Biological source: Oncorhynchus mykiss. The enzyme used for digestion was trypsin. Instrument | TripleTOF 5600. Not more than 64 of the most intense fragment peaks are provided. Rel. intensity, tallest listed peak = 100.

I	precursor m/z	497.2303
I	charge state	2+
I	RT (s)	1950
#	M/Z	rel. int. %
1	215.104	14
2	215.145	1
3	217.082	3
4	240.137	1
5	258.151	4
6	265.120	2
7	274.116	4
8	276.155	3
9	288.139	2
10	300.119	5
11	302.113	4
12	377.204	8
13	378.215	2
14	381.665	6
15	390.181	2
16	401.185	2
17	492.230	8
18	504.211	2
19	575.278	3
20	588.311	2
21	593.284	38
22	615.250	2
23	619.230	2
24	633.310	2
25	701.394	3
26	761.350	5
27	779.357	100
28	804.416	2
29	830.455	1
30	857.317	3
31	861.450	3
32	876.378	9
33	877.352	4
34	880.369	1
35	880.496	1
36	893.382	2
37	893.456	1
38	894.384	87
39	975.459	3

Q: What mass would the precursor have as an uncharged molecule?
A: 992.446 Da, which is the difference m/z − 1.00728 multiplied by 2.

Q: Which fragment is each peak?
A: 215.104 is b2, 217.082 is internal TD, 276.155 is y2, 288.139 is y5-H2O++, 302.113 is internal DW, 377.204 is y3, 381.665 is y6-NH3++, 390.181 is y6++, 401.185 is b3, 492.230 is y4, 504.211 is internal WTDT, 575.278 is y5-H2O, 593.284 is y5, 761.350 is y6-H2O, 779.357 is y6, 876.378 is y7-H2O, 877.352 is y7-NH3, 894.384 is y7

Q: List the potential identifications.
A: VDWTDTEK, high, 99%

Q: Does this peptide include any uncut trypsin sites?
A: None present.

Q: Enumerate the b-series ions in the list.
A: b2 and b3.

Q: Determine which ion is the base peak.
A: Identity of m/z 779.357: y6 - the last 6 residues (WTDTEK), charge 1+.

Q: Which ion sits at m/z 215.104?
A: m/z 215.104 represents b2, namely the first 2 residues (VD), charge 1+.